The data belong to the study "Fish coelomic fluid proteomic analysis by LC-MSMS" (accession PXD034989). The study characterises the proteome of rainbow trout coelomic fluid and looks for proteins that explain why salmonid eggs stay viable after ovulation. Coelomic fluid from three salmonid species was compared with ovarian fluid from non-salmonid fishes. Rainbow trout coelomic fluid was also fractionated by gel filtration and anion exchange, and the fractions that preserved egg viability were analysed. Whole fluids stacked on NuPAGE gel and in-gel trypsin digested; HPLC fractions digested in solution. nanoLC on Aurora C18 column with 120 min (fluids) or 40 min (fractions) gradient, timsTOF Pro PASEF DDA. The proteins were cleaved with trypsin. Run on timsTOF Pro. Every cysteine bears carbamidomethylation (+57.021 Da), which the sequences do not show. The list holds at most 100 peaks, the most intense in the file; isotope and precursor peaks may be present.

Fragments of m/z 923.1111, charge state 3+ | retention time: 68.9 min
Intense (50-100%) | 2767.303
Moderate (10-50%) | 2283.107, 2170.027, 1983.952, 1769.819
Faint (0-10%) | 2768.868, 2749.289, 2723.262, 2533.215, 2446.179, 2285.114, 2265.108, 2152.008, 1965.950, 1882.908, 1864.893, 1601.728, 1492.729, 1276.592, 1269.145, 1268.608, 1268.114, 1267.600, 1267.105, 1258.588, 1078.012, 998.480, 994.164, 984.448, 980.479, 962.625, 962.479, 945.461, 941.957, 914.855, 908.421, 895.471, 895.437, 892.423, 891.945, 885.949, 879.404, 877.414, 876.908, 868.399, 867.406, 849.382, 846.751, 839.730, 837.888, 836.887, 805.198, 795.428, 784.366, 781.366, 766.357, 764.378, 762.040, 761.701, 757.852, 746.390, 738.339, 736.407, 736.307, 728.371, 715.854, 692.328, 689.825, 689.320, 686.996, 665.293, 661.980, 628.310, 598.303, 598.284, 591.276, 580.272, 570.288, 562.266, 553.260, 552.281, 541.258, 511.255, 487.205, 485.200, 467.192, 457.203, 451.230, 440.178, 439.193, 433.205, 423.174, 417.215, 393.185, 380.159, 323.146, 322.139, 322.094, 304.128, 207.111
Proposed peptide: SFSYIWTLPASHTPGKDDTNCLTR 90%
Mods: only the fixed ones | Elemental formula: C122H183N33O39S | Mass error: +1.6 ppm | Matched intensity: 88% | Cleavages seen: 14 of 23 | Observed mass: 2766.311 Da
Interpreted peaks:
mz,ion
207.11,a2
304.13,b3-H2O
322.14,b3
393.19,PASH internal
457.20,a4
467.19,b4-H2O
485.20,b4
511.26,FSYI internal
570.29,a5
580.27,b5-H2O
598.28,b5
689.32,y12++
689.83,y12++ M+1
757.85,y13++
764.38,y6
766.36,b6-H2O
784.37,b6
836.89,y15++
867.41,b7-H2O
876.91,y16-NH3++
877.41,y16-NH3++ M+1
879.40,y7
941.96,y17++
980.48,b8-H2O
1258.59,y11-H2O
1267.11,y22++
1267.60,y22++ M+1
1276.59,y11
1601.73,y14
1769.82,y16
1864.89,y17-H2O
1882.91,y17
1965.95,y18-H2O
1983.95,y18
2152.01,y19-H2O
2170.03,y19
2265.11,y20-H2O
2283.11,y20
2446.18,y21
2533.22,y22
2767.30,p